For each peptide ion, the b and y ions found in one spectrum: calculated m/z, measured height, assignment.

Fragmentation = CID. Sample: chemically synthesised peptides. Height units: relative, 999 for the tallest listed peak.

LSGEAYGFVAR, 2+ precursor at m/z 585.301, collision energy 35
[175.119, 30] y1
[201.123, 110] b2
[246.156, 110] y2
[258.145, 60] b3
[345.224, 240] y3
[387.187, 170] b4
[458.225, 200] b5
[485.243, 90] y9^2+
[492.293, 170] y4
[528.759, 130] y10^2+
[549.314, 999] y5
[621.288, 290] b6
[678.309, 50] b7
[712.378, 929] y6
[783.415, 699] y7
[825.378, 90] b8
[912.457, 70] y8
[924.446, 80] b9
[969.479, 470] y9
[995.483, 60] b10
[1056.511, 100] y10

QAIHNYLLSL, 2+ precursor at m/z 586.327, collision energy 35
[219.134, 589] y2
[282.648, 20] b5^2+
[332.218, 150] y3
[420.722, 160] b7^2+
[430.237, 10] y7^2+
[445.302, 60] y4
[450.246, 130] b4
[477.264, 549] b8^2+
[486.779, 190] y8^2+
[520.780, 999] b9^2+
[522.298, 50] y9^2+
[564.289, 170] b5
[608.365, 20] y5
[722.408, 20] y6
[727.352, 90] b6
[840.436, 370] b7
[859.467, 40] y7
[953.520, 969] b8
[972.551, 400] y8
[1040.552, 40] b9

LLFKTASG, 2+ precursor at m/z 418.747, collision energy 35
[227.175, 350] b2
[305.663, 10] y6^2+
[374.244, 30] b3
[381.231, 40] b7^2+
[463.251, 50] y5
[610.320, 999] y6
[674.424, 20] b6
[723.404, 40] y7

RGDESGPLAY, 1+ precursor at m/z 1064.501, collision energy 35
[329.157, 460] b3
[458.199, 470] b4
[463.255, 30] y4
[520.277, 20] y5
[545.231, 150] b5
[602.253, 210] b6
[607.309, 10] y6
[699.306, 40] b7
[736.351, 20] y7
[812.390, 719] b8
[883.427, 999] b9
[908.400, 20] y9

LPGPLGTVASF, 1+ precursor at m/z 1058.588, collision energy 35
[365.218, 110] b4
[478.302, 120] b5
[524.271, 20] y5
[535.324, 70] b6
[581.293, 40] y6
[636.372, 70] b7
[694.377, 30] y7
[735.440, 410] b8
[791.430, 240] y8
[806.477, 370] b9
[848.451, 999] y9
[893.509, 300] b10
[945.504, 500] y10

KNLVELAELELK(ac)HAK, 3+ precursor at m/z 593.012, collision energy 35
[218.150, 40] y2
[228.152, 10] b4^2+
[243.145, 30] b2
[319.703, 40] y5^2+
[355.209, 110] y3
[356.229, 20] b3
[384.224, 40] y6^2+
[440.766, 150] y7^2+
[449.256, 20] b8^2+
[455.298, 40] b4
[505.287, 70] y8^2+
[525.314, 200] y4
[540.806, 60] y9^2+
[570.319, 20] b10^2+
[584.340, 70] b5
[597.348, 10] y10^2+
[638.398, 270] y5
[661.869, 130] y11^2+
[697.424, 90] b6
[711.404, 220] y12^2+
[767.441, 569] y6
[768.461, 300] b7
[780.443, 140] b13^2+
[815.962, 220] b14^2+
[824.967, 999] y14^2+
[880.525, 200] y7
[897.504, 230] b8
[1009.568, 90] y8
[1010.588, 70] b9
[1080.605, 50] y9
[1139.631, 50] b10
[1193.689, 20] y10
[1252.715, 10] b11
[1322.731, 20] y11
[1422.820, 10] b12

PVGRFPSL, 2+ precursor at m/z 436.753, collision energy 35
[132.102, 20] y1
[197.128, 160] b2
[219.134, 20] y2
[254.150, 20] b3
[279.163, 20] b5^2+
[316.187, 60] y3
[327.690, 50] b6^2+
[371.206, 290] b7^2+
[388.227, 20] y7^2+
[410.251, 50] b4
[463.255, 30] y4
[557.319, 80] b5
[619.356, 20] y5
[654.372, 10] b6
[676.378, 999] y6
[741.404, 60] b7
[775.446, 180] y7